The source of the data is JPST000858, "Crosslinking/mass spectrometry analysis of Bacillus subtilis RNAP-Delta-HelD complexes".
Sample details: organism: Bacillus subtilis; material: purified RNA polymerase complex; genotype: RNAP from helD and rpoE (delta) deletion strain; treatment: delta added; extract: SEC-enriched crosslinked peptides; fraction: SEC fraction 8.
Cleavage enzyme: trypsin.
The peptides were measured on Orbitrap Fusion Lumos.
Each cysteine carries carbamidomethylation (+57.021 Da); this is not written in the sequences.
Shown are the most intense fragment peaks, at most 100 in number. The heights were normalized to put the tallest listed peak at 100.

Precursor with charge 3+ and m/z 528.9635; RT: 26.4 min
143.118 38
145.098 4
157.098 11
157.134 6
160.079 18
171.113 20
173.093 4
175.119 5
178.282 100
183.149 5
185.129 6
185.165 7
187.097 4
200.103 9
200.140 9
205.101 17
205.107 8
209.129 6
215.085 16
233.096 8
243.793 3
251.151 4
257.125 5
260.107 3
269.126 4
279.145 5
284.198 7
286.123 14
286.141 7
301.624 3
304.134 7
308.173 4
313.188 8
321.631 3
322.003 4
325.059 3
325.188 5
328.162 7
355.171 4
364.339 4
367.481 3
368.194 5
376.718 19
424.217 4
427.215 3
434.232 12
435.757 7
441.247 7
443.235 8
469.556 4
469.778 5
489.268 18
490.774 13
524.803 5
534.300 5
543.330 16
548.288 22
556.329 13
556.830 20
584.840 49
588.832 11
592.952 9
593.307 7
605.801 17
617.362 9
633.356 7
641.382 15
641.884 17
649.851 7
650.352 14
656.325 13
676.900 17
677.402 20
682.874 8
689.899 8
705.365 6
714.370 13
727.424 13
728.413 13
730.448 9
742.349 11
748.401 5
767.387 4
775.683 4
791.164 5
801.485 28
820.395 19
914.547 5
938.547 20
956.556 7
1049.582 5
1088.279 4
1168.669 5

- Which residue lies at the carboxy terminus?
  Lysine, symbol K.

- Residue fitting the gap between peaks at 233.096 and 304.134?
  The two peaks differ by 71.038; this matches alanine (A), residue mass 71.037.

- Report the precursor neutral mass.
  1583.869 Da, which is the difference m/z − 1.00728 multiplied by 3.

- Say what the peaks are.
  584.840 is y12++, 801.485 is y8, 677.402 is y14++ 13C, 489.268 is y5, 676.900 is y14++, 205.101 is a2, 641.884 is y13++ 13C, 215.085 is b2-H2O, 641.382 is y13++, 286.123 is b3-H2O, 727.424 is y15++, 556.329 is y11++, 588.832 is b12-NH3++, 730.448 is y7, 617.362 is y6, 313.188 is internal KPS, 233.096 is b2, 304.134 is b3, 284.198 is internal VAL, 368.194 is internal GPNV, 1168.669 is y12, 269.126 is internal GPN

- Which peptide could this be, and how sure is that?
  1. MTALGPNVALKPSGTK - confident